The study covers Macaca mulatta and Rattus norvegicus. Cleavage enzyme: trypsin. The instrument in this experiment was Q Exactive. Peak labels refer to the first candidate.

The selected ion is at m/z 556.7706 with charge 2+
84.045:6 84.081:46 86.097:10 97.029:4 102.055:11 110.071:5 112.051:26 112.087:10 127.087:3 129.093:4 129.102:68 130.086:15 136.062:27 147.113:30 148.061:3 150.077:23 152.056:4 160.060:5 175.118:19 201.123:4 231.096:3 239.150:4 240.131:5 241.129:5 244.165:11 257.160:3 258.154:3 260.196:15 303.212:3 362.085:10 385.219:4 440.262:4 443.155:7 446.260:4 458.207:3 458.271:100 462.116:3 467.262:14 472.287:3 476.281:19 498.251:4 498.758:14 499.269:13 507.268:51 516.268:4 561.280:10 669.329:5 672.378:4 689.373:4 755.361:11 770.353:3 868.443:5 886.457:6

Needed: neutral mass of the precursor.
In daltons, 1111.527, from (m/z − 1.00728) × 2.

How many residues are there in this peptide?
Peptide length = 9 residues.

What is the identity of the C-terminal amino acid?
Lysine, i.e. K.

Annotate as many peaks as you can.
* 147.113 = y_1+ +K
* 260.196 = y_2+ +I
* 446.260 = y_4+ +GE
* 561.280 = y_5+ +D
* 689.373 = y_6+ +K
* 257.160 = b_2+ +KQ
* 129.102 = y_1-H2O+
* 130.086 = y_1-NH3+
* 886.457 = y_8-H3PO4+
* 239.150 = b_2-H2O+
* 240.131 = b_2-NH3+
* 755.361 = b_7-H3PO4+
* 868.443 = b_8-H3PO4+
* 84.045 = immonium E-H2O
* 84.081 = immonium K-NH3
* 86.097 = immonium L/I
* 102.055 = immonium E

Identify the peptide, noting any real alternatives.
KQS[Phospho]KDGEIK (99%)

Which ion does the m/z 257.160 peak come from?
The ion at m/z 257.160 is b_2+, corresponding to the first 2 residues (KQ), charge 1+.

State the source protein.
Capping protein, Arp2/3 and myosin-I linker protein 2 (CARMIL2, A0A1D5QSG7, Macaca mulatta), residues 1235 to 1243 (other genes whose proteins hold it: 3).

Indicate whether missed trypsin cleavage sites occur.
2, after K1 and K4.

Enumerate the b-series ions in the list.
b2.